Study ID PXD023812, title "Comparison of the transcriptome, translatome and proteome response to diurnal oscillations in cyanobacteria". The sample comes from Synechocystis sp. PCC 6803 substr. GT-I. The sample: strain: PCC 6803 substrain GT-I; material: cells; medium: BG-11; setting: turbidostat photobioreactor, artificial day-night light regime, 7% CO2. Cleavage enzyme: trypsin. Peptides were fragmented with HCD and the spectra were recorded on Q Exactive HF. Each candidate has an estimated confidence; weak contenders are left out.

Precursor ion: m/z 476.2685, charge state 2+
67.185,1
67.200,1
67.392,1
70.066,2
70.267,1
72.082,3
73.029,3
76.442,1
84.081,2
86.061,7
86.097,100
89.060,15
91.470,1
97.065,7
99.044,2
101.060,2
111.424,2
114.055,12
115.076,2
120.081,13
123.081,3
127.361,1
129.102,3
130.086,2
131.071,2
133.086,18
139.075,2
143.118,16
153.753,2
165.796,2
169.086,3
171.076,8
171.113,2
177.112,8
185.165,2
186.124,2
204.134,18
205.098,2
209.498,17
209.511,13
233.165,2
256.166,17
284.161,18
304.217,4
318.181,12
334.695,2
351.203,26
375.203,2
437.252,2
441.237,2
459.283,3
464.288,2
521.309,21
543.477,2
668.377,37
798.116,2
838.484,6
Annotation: y2 +GK at 204.134, y3 +F at 351.203, y4 +L at 464.288, y5 +G at 521.309, y6 +F at 668.377, y6^2+ at 334.695, y8 +GL at 838.484, b1 +(+42.01)-A at 114.055, b2 +G at 171.076, b3 +L at 284.161, y1-H2O at 129.102, y1-NH3 at 130.086, y2-H2O at 186.124, a1 at 86.061, a3 at 256.166, int. GL-CO at 143.118, int. GL at 171.113, int. FG at 205.098, int. GLF at 318.181, int. GLFG at 375.203, imm K-NH3 at 84.081, imm L/I at 86.097, imm F at 120.081
Interpretation: (+42.01)-AGLFGLFGK - confident, 99%
Elemental formula: C47H70N10O11 | Calculated mass: 950.5226 Da | Explained intensity: 72% | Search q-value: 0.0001 | Protein: Sll1911 protein (sll1911, P73253) | Protein positions: 2-10 | Protein's organism: Synechocystis sp.